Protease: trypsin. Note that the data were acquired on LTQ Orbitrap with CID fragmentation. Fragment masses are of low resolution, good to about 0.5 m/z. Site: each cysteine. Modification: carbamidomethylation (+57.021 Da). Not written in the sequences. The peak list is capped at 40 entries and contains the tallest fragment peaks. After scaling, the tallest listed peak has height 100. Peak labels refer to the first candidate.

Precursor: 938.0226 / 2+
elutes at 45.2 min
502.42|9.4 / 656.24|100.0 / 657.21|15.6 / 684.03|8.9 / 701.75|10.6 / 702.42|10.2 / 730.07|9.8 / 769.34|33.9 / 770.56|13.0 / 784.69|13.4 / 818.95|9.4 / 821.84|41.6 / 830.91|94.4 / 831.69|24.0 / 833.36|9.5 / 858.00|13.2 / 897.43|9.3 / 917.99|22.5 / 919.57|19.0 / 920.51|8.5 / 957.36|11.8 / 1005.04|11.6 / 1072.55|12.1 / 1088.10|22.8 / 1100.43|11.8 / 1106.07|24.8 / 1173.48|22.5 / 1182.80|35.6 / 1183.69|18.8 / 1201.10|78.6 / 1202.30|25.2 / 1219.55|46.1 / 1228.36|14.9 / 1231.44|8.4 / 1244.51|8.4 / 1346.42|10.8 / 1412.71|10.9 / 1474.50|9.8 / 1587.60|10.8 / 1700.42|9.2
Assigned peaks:
| m/z | ion |
|---|---|
| 1072.55 | b10-NH3 |
| 1173.48 | b11-NH3 |
| 1474.50 | b13 |
| 1587.60 | b14 |
Rank 1: ALM[Oxidation]M[Oxidation]QAVIQATRQIIR (confidence 90%)
Precursor mass error: +4.1 ppm | Intensity explained: 6% | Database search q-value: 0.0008 | Precursor neutral mass: 1874.031 Da